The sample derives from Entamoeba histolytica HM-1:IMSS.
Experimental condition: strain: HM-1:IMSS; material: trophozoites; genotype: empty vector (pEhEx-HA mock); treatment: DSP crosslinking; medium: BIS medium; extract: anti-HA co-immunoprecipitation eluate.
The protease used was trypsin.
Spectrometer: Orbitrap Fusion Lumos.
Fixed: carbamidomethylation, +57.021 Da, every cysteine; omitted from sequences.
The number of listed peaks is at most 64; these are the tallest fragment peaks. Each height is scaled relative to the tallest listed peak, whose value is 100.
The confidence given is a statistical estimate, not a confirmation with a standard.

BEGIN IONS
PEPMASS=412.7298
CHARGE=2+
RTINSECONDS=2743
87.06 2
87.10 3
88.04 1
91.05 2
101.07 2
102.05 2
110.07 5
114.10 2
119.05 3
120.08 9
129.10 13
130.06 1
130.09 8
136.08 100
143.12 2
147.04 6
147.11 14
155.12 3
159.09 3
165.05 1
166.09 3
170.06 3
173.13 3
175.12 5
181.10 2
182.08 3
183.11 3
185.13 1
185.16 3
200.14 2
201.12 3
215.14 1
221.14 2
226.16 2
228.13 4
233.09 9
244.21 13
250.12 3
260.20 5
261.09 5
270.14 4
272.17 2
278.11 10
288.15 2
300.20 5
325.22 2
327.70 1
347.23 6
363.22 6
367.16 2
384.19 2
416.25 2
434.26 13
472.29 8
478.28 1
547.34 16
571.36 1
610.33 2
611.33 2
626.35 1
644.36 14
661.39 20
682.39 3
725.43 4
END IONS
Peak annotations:
m/z 147.11: y1 +K
m/z 260.20: y2 +L
m/z 347.23: y3 +S
m/z 434.26: y4 +S
m/z 547.34: y5 +L
m/z 661.39: y6 +N
m/z 278.11: b2 +YN
m/z 129.10: y1-18
m/z 130.09: y1-17
m/z 416.25: y4-18
m/z 644.36: y6-17
m/z 261.09: b2-17
m/z 250.12: a2
m/z 173.13: internal LS-28
m/z 183.11: internal LS-18
m/z 200.14: internal NL-28
m/z 201.12: internal LS
m/z 228.13: internal NL
m/z 270.14: internal LSS-18
m/z 288.15: internal LSS
m/z 87.06: imm. N
m/z 136.08: imm. Y
Proposed peptide: YNLSSLK (99%)
Modifications: none; Formula: C37H61N9O12; Calculated mass: 823.4440 Da; Matched intensity: 65%; Backbone bonds with an ion: 6 of 6; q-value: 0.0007; Source protein: Acyl-coA synthetase, putative (EHI_131880, C4M5D7); Location: 300-306; Observed mass: 823.445 Da; Stretches of unproven order: none